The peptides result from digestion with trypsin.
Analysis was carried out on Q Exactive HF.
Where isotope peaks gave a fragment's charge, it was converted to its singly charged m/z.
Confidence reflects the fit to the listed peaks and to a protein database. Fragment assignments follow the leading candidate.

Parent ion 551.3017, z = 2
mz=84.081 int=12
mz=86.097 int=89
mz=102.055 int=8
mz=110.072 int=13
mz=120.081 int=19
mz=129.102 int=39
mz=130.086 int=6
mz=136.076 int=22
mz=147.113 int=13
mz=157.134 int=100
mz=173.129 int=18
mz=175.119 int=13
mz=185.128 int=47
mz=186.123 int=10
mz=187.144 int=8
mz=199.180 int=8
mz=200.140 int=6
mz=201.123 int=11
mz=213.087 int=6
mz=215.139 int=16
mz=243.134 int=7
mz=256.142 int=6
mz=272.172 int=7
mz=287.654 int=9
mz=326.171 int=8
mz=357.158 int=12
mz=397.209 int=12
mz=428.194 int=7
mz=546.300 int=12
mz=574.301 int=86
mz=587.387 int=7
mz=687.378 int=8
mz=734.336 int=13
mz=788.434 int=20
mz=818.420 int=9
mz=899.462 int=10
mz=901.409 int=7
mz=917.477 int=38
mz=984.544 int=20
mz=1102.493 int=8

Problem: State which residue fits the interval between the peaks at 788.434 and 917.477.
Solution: It works out to 129.043, which fits glutamate (E) (residue mass 129.043).

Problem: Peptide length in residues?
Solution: Residue count: 10.

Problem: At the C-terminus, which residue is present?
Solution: The residue is lysine (K).

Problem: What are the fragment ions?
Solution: y1 at 147.113 | y5 at 574.301 | y5 2+ at 287.654 | y7 at 788.434 | y8 at 917.477 | b2 at 185.128 | y1-H2O at 129.102 | y1-NH3 at 130.086 | y2-H2O at 200.140 | y2-NH3 at 201.123 | y8-H2O at 899.462 | b4-H2O at 397.209 | a2 at 157.134 | internal-TI-CO at 187.144 | internal-TI at 215.139 | internal-IE at 243.134 | internal-PC[+57.0215]V at 357.158 | internal-PC[+57.0215]VA at 428.194 | immonium K-NH3 at 84.081 | immonium L/I at 86.097 | immonium E at 102.055

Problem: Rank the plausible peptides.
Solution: AIETIPC[+57.0215]VAK - confident

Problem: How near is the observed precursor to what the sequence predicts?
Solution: We calculate m/z 551.3023, so the error is -1.0 ppm.

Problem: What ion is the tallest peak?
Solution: The peak at m/z 157.134 belongs to a2, i.e. the first 2 residues (AI), charge 1+, minus CO.

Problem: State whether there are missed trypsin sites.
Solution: No missed cleavages.